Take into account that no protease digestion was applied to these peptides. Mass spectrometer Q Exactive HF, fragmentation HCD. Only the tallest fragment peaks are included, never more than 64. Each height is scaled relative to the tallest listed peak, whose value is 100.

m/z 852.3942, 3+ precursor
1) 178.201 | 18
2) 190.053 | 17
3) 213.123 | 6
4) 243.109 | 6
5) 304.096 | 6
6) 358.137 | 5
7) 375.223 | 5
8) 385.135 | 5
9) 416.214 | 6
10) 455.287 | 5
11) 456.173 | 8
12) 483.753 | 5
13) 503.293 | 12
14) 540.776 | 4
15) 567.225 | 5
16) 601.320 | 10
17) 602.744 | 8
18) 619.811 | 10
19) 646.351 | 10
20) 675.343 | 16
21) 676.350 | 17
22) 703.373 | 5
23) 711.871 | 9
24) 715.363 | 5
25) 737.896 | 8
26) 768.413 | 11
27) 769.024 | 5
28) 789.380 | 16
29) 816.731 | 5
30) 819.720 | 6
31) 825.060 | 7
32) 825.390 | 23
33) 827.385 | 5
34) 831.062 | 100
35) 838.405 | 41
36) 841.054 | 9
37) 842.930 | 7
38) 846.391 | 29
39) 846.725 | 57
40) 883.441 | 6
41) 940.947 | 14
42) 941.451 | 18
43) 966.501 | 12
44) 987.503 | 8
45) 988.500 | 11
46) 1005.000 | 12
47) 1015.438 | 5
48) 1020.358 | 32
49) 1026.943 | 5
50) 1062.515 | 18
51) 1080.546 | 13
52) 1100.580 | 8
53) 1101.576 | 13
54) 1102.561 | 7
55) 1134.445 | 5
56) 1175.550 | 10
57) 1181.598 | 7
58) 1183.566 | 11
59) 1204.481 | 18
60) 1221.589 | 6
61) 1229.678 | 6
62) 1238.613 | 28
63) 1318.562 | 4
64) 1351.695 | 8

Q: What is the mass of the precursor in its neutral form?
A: From (m/z − 1.00728) × 3 we get 2554.161 Da.

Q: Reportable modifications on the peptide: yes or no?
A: Yes. Modification list: acetylation on the N-terminus and oxidation on M1.

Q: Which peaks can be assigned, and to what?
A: prec-CH4SO+++ 831.06 | prec-NH3+++ 846.73 | y8 838.41 | b8 1020.36 | prec-H2O+++ 846.39 | y12 1238.61 | y18++ M+1 941.45 | y20++ 1062.52 | b10 1204.48 | y13++ 676.35 | b1 190.05 | y7 675.34 | y22+++ 789.38 | y18++ 940.95 | y10 1080.55 | y19++ 1005.00 | y5 503.29 | y9 966.50 | y15++ 768.41 | y22++ 1183.57 | y12++ 619.81 | y14++ 711.87 | b10++ 602.74 | y13 1351.70 | y11 1181.60 | y12-NH3 1221.59 | y17++ 883.44 | internal NQ 243.11 | b2 304.10 | b9++ 567.23 | b18++ 1026.94 | internal NQD 358.14 | y9++ 483.75 | y10++ 540.78

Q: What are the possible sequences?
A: [Acetyl]-M[Oxidation]NQDKDDDIALGTNKYGDRSALG (very high)